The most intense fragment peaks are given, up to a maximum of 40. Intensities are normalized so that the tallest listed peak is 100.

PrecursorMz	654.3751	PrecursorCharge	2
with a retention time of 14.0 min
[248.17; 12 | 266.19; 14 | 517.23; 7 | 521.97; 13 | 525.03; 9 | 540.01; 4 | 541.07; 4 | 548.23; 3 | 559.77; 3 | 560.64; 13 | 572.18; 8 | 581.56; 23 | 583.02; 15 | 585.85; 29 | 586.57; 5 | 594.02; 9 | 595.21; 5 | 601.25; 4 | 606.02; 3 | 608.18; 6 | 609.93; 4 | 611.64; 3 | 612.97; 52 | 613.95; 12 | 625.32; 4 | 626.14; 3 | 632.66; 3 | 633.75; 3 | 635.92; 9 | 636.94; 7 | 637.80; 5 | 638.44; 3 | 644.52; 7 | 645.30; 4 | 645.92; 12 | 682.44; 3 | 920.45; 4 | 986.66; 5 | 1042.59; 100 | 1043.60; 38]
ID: HKPK(cam)ATAEQLK
Match confidence: leaning, 70%
Close rivals: none of these, doubtful, 30%
Neutral mass: 1306.736 Da
Assignments:
[248.17; 12 <b(2)-18> | 266.19; 14 <b(2)> | 517.23; 7 <y(4)> | 521.97; 13 <y(9)(2+)> | 525.03; 9 <b(9)(2+)> | 540.01; 4 <?> | 541.07; 4 <?> | 548.23; 3 <b(4)> | 559.77; 3 <?> | 560.64; 13 <?> | 572.18; 8 <?> | 581.56; 23 <b(10)(2+)> | 583.02; 15 <?> | 585.85; 29 <y(10)(2+)> | 586.57; 5 <?> | 594.02; 9 <?> | 595.21; 5 <?> | 601.25; 4 <b(5)-18> | 606.02; 3 <?> | 608.18; 6 <?> | 609.93; 4 <?> | 611.64; 3 <?> | 612.97; 52 <?> | 613.95; 12 <?> | 625.32; 4 <?> | 626.14; 3 <?> | 632.66; 3 <?> | 633.75; 3 <?> | 635.92; 9 <?> | 636.94; 7 <?> | 637.80; 5 <?> | 638.44; 3 <?> | 644.52; 7 <?> | 645.30; 4 <?> | 645.92; 12 <?> | 682.44; 3 <?> | 920.45; 4 <b(8)> | 986.66; 5 <?> | 1042.59; 100 <y(9)> | 1043.60; 38 <y(9) isotope>]

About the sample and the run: Species of origin: Mus musculus. Soleus muscle proteins, apparently split into soluble and insoluble fractions, tryptic digestion, LC-MS/MS data-dependent acquisition on LTQ Orbitrap Elite; Mascot search against UniProt, 1% FDR; label-free quantification in Progenesis. Proteins were cut into peptides with trypsin. MS/MS on LTQ Orbitrap Elite, fragmentation by CID. Fragments were measured at unit resolution, so match them within 0.5 m/z.